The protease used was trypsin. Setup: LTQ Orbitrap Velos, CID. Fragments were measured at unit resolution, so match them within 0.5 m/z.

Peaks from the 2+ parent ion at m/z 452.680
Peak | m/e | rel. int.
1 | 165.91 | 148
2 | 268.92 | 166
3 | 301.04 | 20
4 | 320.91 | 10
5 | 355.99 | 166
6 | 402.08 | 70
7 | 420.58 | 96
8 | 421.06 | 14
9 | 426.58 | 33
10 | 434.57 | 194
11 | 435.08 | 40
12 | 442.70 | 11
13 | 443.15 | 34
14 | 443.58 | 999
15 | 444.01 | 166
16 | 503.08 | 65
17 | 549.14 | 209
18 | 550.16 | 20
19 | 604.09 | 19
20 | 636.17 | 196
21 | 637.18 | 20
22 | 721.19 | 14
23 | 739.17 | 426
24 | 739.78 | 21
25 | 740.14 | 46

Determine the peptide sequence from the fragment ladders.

For precursor m/z 452.680 and charge 2+: neutral mass 903.345 Da.

y ladder as read from the C-terminus, with water plus a proton (19.018) as the base:
y1 165.91: +146.89 = maybe F, or M(+15.99)
y2 268.92: +103.01 = C
y3 355.99: +87.07 = S
y4 503.08: +147.09 = F
Delta (MH+ - last y): 401.27 = a stretch that the mass alone does not identify

In the b series, reading runs from the N-terminus and begins at a proton (1.007):
b(n) 301.04: +300.03 = possibly H + Y, or N + W
b(n) 402.08: +101.04 = T
b(n) 549.14: +147.06 = F
b(n) 636.17: +87.03 = S
b(n) 739.17: +103.00 = C
From: last b ion; to: whole peptide (MH+ - H2O); difference: 147.17 = maybe F, or M(+15.99)

Partial sequence: (300.03 Da)TFSC(146.89 Da).

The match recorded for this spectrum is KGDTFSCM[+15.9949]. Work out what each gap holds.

- KGD: calculated 300.143, observed 300.03
- M[+15.9949]: calculated 147.035, observed 146.89
The peptide's calculated mass is 903.347 Da.

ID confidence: very high, 99%
Fragment assignments: 165.91 y(1) | 268.92 y(2) | 301.04 b(3) | 355.99 y(3) | 402.08 b(4) | 443.58 p-18^2+ | 503.08 y(4) | 549.14 b(5) | 550.16 b(5) M+1 | 636.17 b(6) | 637.18 b(6) M+1 | 721.19 b(7)-18 | 739.17 b(7)